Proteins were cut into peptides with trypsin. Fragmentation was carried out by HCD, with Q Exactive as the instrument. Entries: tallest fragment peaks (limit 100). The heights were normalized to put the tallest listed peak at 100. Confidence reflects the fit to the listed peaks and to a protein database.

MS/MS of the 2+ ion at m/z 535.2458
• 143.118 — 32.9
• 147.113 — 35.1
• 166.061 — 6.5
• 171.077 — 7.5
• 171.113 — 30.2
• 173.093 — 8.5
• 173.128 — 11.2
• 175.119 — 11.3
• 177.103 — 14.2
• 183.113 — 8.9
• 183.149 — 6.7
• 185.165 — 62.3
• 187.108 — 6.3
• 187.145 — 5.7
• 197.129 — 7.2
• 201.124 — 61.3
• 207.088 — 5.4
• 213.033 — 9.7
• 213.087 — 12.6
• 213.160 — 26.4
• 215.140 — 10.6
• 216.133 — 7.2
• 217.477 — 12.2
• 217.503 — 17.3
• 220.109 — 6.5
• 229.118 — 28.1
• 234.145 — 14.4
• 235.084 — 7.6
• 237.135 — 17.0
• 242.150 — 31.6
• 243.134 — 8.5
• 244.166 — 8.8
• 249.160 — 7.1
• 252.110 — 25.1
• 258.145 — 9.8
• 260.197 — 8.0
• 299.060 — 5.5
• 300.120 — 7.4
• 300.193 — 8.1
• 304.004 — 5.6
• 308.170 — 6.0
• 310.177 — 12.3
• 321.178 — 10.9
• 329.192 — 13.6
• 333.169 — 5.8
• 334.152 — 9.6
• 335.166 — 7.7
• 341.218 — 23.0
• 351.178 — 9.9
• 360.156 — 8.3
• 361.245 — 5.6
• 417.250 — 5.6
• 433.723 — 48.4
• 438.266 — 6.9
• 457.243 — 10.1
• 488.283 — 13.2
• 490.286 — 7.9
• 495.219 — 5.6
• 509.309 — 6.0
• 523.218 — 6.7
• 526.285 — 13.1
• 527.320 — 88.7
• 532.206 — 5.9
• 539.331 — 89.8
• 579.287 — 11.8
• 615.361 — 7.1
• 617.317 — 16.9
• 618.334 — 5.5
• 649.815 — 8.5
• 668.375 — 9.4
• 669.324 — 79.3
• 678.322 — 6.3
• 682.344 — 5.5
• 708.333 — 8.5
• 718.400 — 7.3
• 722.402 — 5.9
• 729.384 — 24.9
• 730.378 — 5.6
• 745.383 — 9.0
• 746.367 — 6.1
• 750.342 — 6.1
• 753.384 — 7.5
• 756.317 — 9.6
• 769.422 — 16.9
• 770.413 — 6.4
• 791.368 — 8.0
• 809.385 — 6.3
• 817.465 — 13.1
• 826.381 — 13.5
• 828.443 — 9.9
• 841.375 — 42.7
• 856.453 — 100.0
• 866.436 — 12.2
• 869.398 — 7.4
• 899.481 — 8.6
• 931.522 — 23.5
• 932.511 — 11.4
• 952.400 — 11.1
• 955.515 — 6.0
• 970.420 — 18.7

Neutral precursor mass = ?
Take the m/z, subtract 1.00728, multiply what remains by 2, and you get 1068.477 Da.

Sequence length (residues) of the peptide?
The peptide is 9 residues long.

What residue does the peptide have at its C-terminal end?
K, that is, lysine.

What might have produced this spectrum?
{"VEGDPDFYK": 0.99}

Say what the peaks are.
y1+ 147.113
y2+ 310.177
y3+ 457.243
y5+ 669.324
y5++ 335.166
y7+ 841.375
y8+ 970.420
b2+ 229.118
y8-H2O+ 952.400
a2+ 201.124
a3+ 258.145

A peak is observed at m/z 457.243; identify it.
m/z 457.243 represents y3+, namely the last 3 residues (FYK), charge 1+.